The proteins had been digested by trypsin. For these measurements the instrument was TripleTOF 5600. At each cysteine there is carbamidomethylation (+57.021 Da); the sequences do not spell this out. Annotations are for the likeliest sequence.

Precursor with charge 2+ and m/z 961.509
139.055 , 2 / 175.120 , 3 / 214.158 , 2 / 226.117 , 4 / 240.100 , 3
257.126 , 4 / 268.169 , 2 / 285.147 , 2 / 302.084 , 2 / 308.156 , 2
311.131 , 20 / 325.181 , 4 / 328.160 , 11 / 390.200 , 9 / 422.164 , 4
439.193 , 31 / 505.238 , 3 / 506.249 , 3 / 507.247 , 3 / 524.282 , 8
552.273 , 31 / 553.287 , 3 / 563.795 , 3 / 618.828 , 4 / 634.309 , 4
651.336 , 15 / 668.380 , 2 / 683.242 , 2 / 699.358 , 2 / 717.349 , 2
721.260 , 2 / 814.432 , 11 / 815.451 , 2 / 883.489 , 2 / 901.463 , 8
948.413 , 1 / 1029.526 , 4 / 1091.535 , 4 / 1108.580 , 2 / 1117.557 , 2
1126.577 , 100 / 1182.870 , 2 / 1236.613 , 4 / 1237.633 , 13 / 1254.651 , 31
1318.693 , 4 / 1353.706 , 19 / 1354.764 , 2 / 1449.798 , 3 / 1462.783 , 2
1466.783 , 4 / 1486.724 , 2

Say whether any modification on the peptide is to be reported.
None to report.

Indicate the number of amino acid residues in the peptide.
Peptide length = 17 residues.

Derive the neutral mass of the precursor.
Applying (m/z − 1.00728) × 2 yields 1921.003 Da.

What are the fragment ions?
y10 = 1126.577 | y11 = 1254.651 | b4-NH3 = 439.193 | b5-NH3 = 552.273 | b3-NH3 = 311.131 | y12 = 1353.706 | b6-NH3 = 651.336 | y11-NH3 = 1237.633 | b3 = 328.160 | y7 = 814.432 | y8 = 901.463 | y11-H2O = 1236.613 | y9 = 1029.526 | y13 = 1466.783 | int. QP = 226.117 | y11-H2O++ = 618.828 | b10-NH3 = 1091.535 | b12 = 1318.693 | y1 = 175.120 | y4 = 505.238 | y10++ = 563.795 | y13-NH3 = 1449.798 | b10 = 1108.580 | b6 = 668.380

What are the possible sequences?
QAQQIVQPQSPLVDSQR
Estimated confidence: 0.99

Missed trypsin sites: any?
No site was missed.

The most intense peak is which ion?
At m/z 1126.577: y10, corresponding to the last 10 residues (PQSPLVDSQR), charge 1+.